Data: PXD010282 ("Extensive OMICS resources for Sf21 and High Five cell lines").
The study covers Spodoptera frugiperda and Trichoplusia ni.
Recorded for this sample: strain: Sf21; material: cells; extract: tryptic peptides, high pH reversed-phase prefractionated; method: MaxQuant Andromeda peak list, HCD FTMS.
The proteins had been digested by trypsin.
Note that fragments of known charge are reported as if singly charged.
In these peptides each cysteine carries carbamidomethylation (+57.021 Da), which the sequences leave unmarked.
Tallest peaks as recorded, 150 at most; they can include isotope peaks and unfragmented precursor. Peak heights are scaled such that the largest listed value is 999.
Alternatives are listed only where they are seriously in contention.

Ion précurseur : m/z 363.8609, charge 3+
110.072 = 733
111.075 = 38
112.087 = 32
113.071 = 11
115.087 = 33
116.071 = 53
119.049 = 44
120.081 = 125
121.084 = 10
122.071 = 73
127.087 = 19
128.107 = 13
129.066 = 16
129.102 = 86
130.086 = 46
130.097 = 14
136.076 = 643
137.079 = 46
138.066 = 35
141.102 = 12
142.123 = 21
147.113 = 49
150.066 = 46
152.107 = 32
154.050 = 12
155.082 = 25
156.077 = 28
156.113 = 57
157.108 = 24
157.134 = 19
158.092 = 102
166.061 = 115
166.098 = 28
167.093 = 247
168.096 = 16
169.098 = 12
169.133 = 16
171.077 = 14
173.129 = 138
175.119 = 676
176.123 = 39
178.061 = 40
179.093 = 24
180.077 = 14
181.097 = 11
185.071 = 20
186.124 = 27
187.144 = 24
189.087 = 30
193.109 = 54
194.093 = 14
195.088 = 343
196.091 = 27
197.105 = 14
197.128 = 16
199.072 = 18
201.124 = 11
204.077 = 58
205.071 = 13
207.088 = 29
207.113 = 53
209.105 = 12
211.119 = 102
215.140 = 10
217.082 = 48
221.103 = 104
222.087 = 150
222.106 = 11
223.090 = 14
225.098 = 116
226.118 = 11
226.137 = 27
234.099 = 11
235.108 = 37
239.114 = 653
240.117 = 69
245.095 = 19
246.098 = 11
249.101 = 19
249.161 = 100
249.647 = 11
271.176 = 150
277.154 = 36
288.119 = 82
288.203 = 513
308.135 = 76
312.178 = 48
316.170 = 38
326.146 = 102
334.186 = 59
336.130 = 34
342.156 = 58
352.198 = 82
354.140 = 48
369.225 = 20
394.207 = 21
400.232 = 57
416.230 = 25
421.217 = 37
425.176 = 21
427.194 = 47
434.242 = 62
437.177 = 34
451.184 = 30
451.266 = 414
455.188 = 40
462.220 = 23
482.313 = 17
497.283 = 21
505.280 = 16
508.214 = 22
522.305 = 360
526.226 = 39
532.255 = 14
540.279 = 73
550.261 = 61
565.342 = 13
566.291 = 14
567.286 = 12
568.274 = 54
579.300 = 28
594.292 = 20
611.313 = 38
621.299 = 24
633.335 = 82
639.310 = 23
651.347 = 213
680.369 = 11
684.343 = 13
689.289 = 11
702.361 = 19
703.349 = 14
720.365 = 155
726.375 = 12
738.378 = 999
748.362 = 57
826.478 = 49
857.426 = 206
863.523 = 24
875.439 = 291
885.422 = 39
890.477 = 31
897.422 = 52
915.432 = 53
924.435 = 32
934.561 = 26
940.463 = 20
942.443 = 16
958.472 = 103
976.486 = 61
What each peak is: {"110.072": "H immonium", "111.075": "H immonium 13C", "112.087": "R-17 immonium", "136.076": "Y immonium", "137.079": "Y immonium 13C", "157.108": "y1-18", "158.092": "y1-17", "175.119": "y1", "176.123": "y1 13C", "187.144": "a2", "189.087": "int. SE-28", "197.105": "int. HS-28", "197.128": "b2-18", "199.072": "int. SE-18", "207.088": "int. HS-18", "207.113": "int. AY-28", "211.119": "int. TH-28", "215.140": "b2", "217.082": "int. SE", "221.103": "int. TH-18", "222.106": "int. TH-18 13C", "225.098": "int. HS", "226.137": "y3^2+", "235.108": "int. AY", "239.114": "int. TH", "240.117": "int. TH 13C", "249.161": "int. YI-28", "271.176": "y2-17", "277.154": "int. YI", "288.119": "int. SEA", "288.203": "y2", "308.135": "int. THS-18", "326.146": "int. THS", "334.186": "b3-18", "336.130": "int. HSE-18", "352.198": "b3", "354.140": "int. HSE", "421.217": "b4-18", "425.176": "int. HSEA", "434.242": "y3-17", "451.184": "int. SEAY", "451.266": "y3", "455.188": "int. THSE", "505.280": "y4-17", "522.305": "y4", "540.279": "a5", "550.261": "b5-18", "568.274": "b5", "611.313": "a6", "621.299": "b6-18", "633.335": "y5-18", "639.310": "b6", "651.347": "y5", "720.365": "y6-18", "738.378": "y6", "857.426": "y7-18", "875.439": "y7", "958.472": "y8-18", "976.486": "y8"}
Candidate peptides:
  LTHSEAYIR - 99%
Modified residues: none | Elemental formula: C48H76N14O15 | Precursor mass error: -0.5 ppm | Intensity explained: 71% | Bond coverage: 8 of 8 | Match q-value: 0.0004 | Order not shown by the fragments: none